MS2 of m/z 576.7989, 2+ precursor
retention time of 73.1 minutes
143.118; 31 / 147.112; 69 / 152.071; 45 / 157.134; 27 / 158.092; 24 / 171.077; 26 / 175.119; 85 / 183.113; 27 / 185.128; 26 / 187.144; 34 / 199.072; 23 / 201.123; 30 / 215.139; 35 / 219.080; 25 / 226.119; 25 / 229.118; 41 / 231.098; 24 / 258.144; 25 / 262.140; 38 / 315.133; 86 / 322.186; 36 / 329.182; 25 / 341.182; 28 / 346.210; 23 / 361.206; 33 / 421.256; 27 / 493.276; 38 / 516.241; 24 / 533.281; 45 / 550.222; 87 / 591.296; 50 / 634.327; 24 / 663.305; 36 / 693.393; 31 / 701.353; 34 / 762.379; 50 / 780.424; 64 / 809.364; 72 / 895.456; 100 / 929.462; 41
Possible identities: {"SGIDSTVFQAK": "very strong"}
Modified residues: none; Calculated mass: 1151.5823 Da; Precursor error: +0.9 ppm; Share of listed intensity explained: 28%; Bonds covered: 7 of 10; Measured neutral mass: 1151.583 Da; Residues the ladder does not order: G2-I3, T6-V7, Q9-A10
Annotation:
y(8) 895.46
y(1) 147.11
y(7) 780.42
y(10)²⁺ 533.28
y(4) 493.28
y(6) 693.39
y(2)-NH3 201.12
b(3) 258.14
y(3)-NH3 329.18
y(3) 346.21

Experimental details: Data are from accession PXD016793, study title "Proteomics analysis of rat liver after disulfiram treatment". The sample was sourced from Rattus norvegicus. Sample conditions: strain: Sprague-Dawley; material: liver; treatment: disulfiram; dose: 100 mg/kg body weight; medium: standard diet; time: 12 weeks. The digesting enzyme was trypsin. The measurements used Q Exactive as the mass spectrometer and HCD for fragmentation.